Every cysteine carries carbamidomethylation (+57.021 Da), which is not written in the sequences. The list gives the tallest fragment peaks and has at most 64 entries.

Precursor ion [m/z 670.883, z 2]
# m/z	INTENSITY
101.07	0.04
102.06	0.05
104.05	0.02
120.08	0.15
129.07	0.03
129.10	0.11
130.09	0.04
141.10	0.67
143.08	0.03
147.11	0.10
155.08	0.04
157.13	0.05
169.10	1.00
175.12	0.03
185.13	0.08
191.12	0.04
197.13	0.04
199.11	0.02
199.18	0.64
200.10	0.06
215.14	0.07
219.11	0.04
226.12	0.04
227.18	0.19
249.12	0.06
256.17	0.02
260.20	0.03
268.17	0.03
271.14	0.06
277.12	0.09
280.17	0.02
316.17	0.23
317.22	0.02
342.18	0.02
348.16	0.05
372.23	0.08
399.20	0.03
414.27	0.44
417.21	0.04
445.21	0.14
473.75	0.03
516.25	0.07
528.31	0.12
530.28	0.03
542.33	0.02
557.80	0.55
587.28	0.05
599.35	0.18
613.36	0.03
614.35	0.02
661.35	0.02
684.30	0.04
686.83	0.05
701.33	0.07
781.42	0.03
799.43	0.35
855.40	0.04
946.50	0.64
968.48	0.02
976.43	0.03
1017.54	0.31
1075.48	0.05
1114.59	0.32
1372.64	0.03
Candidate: IIPAFEAANPGIK (confidence 99%)
Mods: none
Calculated monoisotopic mass: 1339.7500 Da
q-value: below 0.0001
Source protein: Probable sugar-binding periplasmic protein (Pden_2472, A1B4W5)
Protein positions: 43-55
Residues the ladder does not order: E6-A7
Peak assignments:
mz,ion
102.06,imm(E)
120.08,imm(F)
129.10,y1-H2O
130.09,y1-NH3
141.10,PA-CO internal
143.08,AA internal
147.11,y1
155.08,PG internal
169.10,PA internal
191.12,AF-CO internal
199.18,a2
219.11,AF internal
227.18,b2
249.12,FE-CO internal
260.20,y2
268.17,PGI internal
277.12,FE internal
316.17,PAF internal
317.22,y3
348.16,AFE internal
414.27,y4
445.21,PAFE internal
473.75,y9²⁺
516.25,PAFEA internal
528.31,y5
542.33,b5
557.80,y11²⁺
587.28,PAFEAA internal
599.35,y6
781.42,y8-H2O
799.43,y8
946.50,y9
1017.54,y10
1114.59,y11

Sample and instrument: The biological material was derived from Paracoccus denitrificans PD1222. Sample conditions: strain: PD1222; material: cells; time: mid-exponential phase; extract: SDS lysate, tryptic peptides (SP3). Peptides were produced with trypsin as the protease. What were the spectra measured on? Q Exactive.